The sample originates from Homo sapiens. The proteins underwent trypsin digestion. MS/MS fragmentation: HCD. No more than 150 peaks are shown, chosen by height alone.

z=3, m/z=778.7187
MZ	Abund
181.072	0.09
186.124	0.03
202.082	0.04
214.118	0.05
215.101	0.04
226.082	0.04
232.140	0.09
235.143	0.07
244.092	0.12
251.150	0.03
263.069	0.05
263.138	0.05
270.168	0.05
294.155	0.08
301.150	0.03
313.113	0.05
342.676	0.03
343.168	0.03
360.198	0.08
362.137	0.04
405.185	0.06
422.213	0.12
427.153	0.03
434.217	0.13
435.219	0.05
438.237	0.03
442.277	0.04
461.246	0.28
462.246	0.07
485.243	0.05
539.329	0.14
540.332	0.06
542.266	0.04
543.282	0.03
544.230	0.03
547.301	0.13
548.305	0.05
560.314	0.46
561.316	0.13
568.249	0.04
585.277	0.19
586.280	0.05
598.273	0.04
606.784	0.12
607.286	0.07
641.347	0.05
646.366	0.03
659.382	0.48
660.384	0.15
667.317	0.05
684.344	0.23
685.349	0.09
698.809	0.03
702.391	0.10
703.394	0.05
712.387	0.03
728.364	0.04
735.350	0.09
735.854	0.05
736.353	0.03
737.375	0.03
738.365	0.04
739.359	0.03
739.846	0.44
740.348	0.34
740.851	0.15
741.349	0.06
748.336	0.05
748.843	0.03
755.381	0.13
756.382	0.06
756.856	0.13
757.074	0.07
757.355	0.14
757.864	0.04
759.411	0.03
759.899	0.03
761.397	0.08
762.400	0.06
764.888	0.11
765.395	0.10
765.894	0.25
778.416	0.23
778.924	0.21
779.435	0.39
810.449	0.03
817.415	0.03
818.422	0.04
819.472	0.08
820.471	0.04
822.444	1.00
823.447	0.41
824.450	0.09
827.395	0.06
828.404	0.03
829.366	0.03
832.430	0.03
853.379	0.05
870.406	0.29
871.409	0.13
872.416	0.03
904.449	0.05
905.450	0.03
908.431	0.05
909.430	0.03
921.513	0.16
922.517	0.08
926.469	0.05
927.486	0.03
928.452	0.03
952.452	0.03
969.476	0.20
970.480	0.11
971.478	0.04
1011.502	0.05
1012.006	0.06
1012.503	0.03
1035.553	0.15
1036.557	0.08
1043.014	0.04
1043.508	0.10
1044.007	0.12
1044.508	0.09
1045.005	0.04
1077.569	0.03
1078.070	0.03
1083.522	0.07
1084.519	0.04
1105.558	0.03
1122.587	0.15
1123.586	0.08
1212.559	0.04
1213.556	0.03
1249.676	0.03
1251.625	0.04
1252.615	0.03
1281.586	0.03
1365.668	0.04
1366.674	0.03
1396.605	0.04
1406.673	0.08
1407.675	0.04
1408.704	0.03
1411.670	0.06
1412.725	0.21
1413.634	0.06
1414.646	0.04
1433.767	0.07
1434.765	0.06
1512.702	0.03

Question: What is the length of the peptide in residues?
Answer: 20 residues long.

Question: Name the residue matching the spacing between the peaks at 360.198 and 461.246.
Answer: A difference of 101.048 is observed; it matches threonine (T), residue mass 101.048.

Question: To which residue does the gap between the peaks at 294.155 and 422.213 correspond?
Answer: The two peaks differ by 128.058; this matches glutamine (Q), residue mass 128.059.

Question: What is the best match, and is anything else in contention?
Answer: (+43.01)-HLQYVADVNESNVYVVTQGR, very strong

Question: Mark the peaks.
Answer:
- 181.07: b1+
- 186.12: int(VN-CO)
- 202.08: int(SN)
- 214.12: int(VN)
- 215.10: int(DV)
- 226.08: int(NE-H2O)
- 232.14: y2+
- 235.14: int(YV-CO)
- 244.09: int(NE)
- 263.14: int(YV)
- 294.16: b2+
- 301.15: int(SNV)
- 342.68: b5++
- 343.17: y3-NH3+
- 360.20: y3+
- 405.19: b3-NH3+
- 422.21: b3+
- 461.25: y4+
- 462.25: y4+ 13C
- 485.24: b8++
- 542.27: b9++
- 543.28: y5-NH3+
- 560.31: y5+
- 561.32: y5+ 13C
- 568.25: b4-NH3+
- 585.28: b4+
- 586.28: b4+ 13C
- 598.27: b10-NH3++
- 606.78: b10++
- 607.29: b10++ 13C
- 659.38: y6+
- 660.38: y6+ 13C
- 667.32: b5-NH3+
- 684.34: b5+
- 685.35: b5+ 13C
- 698.81: b12-NH3++
- 737.38: b6-H2O+
- 748.34: b13-NH3++
- 748.84: b13-NH3++ 13C
- 755.38: b6+
- 756.38: b6+ 13C
- 756.86: b13++
- 757.36: b13++ 13C
- 757.86: b13++ 13C2
- 822.44: y7+
- 823.45: y7+ 13C
- 824.45: y7+ 13C2
- 853.38: b7-NH3+
- 870.41: b7+
- 871.41: b7+ 13C
- 872.42: b7+ 13C2
- 921.51: y8+
- 922.52: y8+ 13C
- 928.45: b16-H2O++
- 952.45: b8-NH3+
- 969.48: b8+
- 970.48: b8+ 13C
- 971.48: b8+ 13C2
- 1035.55: y9+
- 1036.56: y9+ 13C
- 1083.52: b9+
- 1084.52: b9+ 13C
- 1105.56: y10-NH3+
- 1122.59: y10+
- 1123.59: y10+ 13C
- 1212.56: b10+
- 1213.56: b10+ 13C
- 1251.63: y11+
- 1281.59: b11-H2O+
- 1365.67: y12+
- 1366.67: y12+ 13C
- 1396.61: b12-NH3+
- 1413.63: b12+
- 1414.65: b12+ 13C
- 1512.70: b13+

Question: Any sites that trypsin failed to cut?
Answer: None were missed.

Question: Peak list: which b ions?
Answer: b1, b2, b3, b4, b5, b6, b7, b8, b9, b10, b12 and b13.